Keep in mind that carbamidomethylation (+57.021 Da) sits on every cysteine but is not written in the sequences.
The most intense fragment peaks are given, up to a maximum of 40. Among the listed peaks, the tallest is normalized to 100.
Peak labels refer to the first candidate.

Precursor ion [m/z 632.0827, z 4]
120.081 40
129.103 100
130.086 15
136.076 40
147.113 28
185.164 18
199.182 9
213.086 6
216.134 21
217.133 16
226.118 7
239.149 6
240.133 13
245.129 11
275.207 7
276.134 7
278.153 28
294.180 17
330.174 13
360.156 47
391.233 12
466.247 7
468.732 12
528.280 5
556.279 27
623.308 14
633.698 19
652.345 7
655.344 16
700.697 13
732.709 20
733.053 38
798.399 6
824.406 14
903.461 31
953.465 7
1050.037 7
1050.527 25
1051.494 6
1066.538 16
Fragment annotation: 147.113 [y1+] | 275.207 [y2+] | 824.406 [y6+] | 953.465 [y7+] | 1066.538 [y8+] | 1050.037 [y17++] | 732.709 [y18+++] | 216.134 [b2+] | 330.174 [b3+] | 652.345 [b7+] | 129.103 [y1-H2O+] | 130.086 [y1-NH3+] | 226.118 [internal PAG] | 120.081 [imm(F)] | 136.076 [imm(Y)]
Possible sequences: {"SKNPPAGYFQQKILEYEEQKK": 0.90}
Modifications: none | Molecular formula: C115H177N29O35 | Precursor mass error: +2.2 ppm | Cleavages seen: 9 of 20 | Protein match: DENN domain-containing protein 2D (DENND2D, Q9H6A0) | Organism: Homo sapiens

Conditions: This sample is of Homo sapiens origin. Peptides were produced with trypsin as the protease. Peptides were fragmented with HCD.